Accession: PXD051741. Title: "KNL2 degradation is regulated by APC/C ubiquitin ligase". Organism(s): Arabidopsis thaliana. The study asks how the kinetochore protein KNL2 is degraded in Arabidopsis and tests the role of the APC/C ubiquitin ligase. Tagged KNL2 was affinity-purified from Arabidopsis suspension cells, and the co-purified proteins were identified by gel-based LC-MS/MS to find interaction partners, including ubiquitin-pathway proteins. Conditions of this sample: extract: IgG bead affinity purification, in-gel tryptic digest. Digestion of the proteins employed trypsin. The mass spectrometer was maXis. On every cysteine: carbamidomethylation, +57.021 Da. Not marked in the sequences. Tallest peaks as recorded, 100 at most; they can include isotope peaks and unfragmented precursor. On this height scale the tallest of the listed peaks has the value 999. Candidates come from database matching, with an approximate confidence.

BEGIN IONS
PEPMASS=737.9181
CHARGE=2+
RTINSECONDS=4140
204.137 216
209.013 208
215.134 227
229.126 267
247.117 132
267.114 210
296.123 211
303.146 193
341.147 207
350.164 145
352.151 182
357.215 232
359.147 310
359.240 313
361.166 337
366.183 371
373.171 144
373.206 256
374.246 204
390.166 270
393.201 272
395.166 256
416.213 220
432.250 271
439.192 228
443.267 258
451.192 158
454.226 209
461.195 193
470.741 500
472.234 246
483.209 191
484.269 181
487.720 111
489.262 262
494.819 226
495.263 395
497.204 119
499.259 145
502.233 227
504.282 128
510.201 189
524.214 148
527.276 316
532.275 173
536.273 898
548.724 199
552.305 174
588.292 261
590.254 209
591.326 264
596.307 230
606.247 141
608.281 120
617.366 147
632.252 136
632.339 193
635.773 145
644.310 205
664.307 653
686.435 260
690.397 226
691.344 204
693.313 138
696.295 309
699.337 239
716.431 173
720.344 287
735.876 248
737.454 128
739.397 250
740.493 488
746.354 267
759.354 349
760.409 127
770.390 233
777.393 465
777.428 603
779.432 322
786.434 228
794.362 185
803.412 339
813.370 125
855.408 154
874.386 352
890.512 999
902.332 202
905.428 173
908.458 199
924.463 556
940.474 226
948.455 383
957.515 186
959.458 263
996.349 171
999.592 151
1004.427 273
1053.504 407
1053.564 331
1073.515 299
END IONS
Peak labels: 359.240 -> y3 +AIR | 591.326 -> y5 +MT | 690.397 -> y6 +V | 777.428 -> y7 +S | 890.512 -> y8 +L | 760.409 -> y7-NH3 | 454.226 -> b5-H2O
Ranking:
1) AEALSLLSVMTAIR [90%]
Mods: none; Elemental formula: C64H115N17O20S; Calculated mass: 1473.8225 Da; Intensity explained: 11%; Neutral mass: 1473.822 Da; Order taken from the database: A1-L6, M10-T11, A12-R14